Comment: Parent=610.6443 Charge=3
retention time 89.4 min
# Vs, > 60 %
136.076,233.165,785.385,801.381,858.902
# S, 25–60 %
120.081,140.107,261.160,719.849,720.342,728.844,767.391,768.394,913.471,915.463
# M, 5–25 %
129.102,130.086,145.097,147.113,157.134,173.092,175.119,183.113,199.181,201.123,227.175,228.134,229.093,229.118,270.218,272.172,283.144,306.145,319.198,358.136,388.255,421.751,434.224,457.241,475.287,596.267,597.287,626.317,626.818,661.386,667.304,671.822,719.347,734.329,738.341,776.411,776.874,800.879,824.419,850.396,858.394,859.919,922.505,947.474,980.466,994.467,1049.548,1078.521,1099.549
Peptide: IFINNEWHDSVSGK(+56.03)K, 0.85
Chemical formula: C83H124N22O25
Monoisotopic mass: 1828.9108 Da
Precursor mass error: +0.1 ppm
Share of listed intensity explained: 39%
Cleavages seen: 10 of 14
Organism: Homo sapiens
Fragment annotation:
m/z 147.113: y(1)
m/z 388.255: y(3)
m/z 475.287: y(4)
m/z 661.386: y(6)
m/z 776.411: y(7)
m/z 913.471: y(8)
m/z 457.241: y(8)^2
m/z 1099.549: y(9)
m/z 671.822: y(11)^2
m/z 728.844: y(12)^2
m/z 785.385: y(13)^2
m/z 261.160: b(2)
m/z 129.102: y(1)-H2O
m/z 130.086: y(1)-NH3
m/z 776.874: y(13)-NH3^2
m/z 233.165: a(2)
m/z 915.463: precursor^2
m/z 358.136: internal NNE
m/z 120.081: immonium F

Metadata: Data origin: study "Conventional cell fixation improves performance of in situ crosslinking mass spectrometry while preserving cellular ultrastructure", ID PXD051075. The study's record names Escherichia coli and Homo sapiens. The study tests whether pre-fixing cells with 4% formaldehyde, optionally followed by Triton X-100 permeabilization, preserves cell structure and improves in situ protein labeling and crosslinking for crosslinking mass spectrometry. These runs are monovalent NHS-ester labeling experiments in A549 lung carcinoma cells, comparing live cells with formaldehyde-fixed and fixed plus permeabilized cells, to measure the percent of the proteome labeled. Experimental condition: strain: A549; material: cells; treatment: 4% formaldehyde fixation; dose: 1 mM labeling reagent; time: 30 min labeling; medium: Ham's F-12K with 10% FBS. Proteins were subjected to digestion with trypsin. Mass spectrometer Orbitrap Eclipse, fragmentation HCD.